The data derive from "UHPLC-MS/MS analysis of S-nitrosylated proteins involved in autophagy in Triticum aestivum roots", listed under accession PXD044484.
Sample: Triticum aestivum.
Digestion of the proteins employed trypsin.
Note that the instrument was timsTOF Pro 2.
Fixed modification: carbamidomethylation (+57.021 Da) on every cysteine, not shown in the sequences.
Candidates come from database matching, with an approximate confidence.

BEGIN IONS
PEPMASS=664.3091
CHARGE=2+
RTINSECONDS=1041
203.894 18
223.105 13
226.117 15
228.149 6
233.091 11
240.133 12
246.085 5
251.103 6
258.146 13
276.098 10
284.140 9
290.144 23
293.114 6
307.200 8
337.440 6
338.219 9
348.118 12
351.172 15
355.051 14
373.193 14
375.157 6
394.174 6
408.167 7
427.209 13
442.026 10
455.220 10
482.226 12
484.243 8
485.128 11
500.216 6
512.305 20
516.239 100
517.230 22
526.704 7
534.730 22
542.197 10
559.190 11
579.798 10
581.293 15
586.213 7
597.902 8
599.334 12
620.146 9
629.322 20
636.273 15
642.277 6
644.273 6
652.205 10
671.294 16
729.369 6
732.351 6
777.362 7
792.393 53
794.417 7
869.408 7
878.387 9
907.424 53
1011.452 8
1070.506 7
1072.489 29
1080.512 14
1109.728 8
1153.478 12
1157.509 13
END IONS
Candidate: GLSYDYLPEDR
Probability correct: 99%
Monoisotopic mass: 1326.6092 Da | Share of listed intensity explained: 32% | Bond coverage: 7 of 10 | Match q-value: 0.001 | Measured neutral mass: 1326.604 Da | Order not fixed by the main ion series: G1-L2, P8-E9, D10-R11
Fragment assignments: 240.133 = b3-H2O, 258.146 = b3, 290.144 = y2, 516.239 = y4, 629.322 = y5, 792.393 = y6, 907.424 = y7, 1157.509 = y9